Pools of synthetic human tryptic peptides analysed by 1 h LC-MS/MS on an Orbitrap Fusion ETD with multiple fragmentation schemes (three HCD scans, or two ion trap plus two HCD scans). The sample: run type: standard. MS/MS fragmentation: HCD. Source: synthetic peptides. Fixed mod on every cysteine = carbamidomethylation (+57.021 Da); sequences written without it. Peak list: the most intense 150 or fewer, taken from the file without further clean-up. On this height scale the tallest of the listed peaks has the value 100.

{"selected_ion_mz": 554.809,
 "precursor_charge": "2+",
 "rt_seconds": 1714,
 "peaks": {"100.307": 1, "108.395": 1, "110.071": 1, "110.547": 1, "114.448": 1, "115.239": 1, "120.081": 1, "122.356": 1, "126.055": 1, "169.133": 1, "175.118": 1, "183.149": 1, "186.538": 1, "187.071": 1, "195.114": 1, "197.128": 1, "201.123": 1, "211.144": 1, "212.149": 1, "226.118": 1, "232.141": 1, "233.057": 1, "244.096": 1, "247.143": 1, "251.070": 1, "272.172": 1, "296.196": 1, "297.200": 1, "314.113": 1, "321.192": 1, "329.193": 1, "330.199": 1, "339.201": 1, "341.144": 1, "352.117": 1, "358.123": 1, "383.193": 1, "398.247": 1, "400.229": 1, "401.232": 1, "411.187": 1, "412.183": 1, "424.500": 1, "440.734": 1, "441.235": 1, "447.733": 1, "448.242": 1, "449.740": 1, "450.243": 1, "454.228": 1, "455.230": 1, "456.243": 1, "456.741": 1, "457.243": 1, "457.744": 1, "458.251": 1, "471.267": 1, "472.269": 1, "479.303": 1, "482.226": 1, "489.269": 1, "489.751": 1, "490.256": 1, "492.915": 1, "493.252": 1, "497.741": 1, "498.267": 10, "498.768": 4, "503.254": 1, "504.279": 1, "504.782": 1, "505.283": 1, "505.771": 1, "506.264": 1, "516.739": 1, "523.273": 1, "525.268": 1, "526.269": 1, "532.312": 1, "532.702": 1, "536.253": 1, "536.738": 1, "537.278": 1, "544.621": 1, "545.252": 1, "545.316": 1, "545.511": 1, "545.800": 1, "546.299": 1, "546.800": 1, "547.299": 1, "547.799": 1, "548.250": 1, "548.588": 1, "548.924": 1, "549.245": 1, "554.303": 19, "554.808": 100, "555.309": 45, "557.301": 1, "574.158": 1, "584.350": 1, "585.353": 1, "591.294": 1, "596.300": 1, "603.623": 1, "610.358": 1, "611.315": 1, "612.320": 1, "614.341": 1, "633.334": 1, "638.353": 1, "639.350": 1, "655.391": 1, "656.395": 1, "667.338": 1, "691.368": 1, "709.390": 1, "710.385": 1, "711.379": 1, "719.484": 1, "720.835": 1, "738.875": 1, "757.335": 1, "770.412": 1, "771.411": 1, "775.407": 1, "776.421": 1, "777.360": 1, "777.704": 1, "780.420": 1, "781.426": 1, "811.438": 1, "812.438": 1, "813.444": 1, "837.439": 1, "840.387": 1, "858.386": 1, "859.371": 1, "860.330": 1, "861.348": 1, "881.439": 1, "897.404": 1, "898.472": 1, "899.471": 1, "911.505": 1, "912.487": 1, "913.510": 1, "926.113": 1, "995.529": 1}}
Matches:
1) LPQDALAAGPR [confident]
Molecular formula: C48H81N15O15
Calculated monoisotopic mass: 1107.6037 Da
Explained intensity: 86%
Bonds covered: 10 of 10
Peak labels: prec++ 554.81 | prec++ M+1 555.31 | y10++ 498.27 | y10++ M+1 498.77 | y9 898.47 | y9++ 449.74 | y8 770.41 | b2 211.14 | y5 471.27 | y6 584.35 | a2 183.15 | y9-H2O++ 440.73 | y3 329.19 | y4 400.23 | y7 655.39 | b5 525.27 | y9++ M+1 450.24 | y9 M+1 899.47 | b4 454.23 | b6 638.35 | prec-NH3++ 546.30 | b8 780.42 | prec-H2O++ 545.80 | y8 M+1 771.41 | b3 339.20 | y9-H2O++ M+1 441.24 | b7 709.39 | y10-NH3++ 489.75 | y10 995.53 | b5 M+1 526.27 | int(PQ) 226.12 | y6 M+1 585.35 | int(PQD) 341.14 | y5 M+1 472.27 | y7 M+1 656.40 | prec-NH3++ M+1 546.80 | y2 272.17 | prec-NH3++ M+2 547.30 | y1 175.12 | b8 M+1 781.43 | b4 M+1 455.23 | b9 837.44 | a6 610.36 | prec-NH3++ M+3 547.80 | y9-NH3 881.44 | int(PQDALA) 596.30 | int(DA) 187.07 | y4 M+1 401.23 | y3 M+1 330.20 | y10-NH3++ M+1 490.26 | b3-H2O 321.19 | b7-H2O 691.37 | int(PQDA) 412.18 | b2 M+1 212.15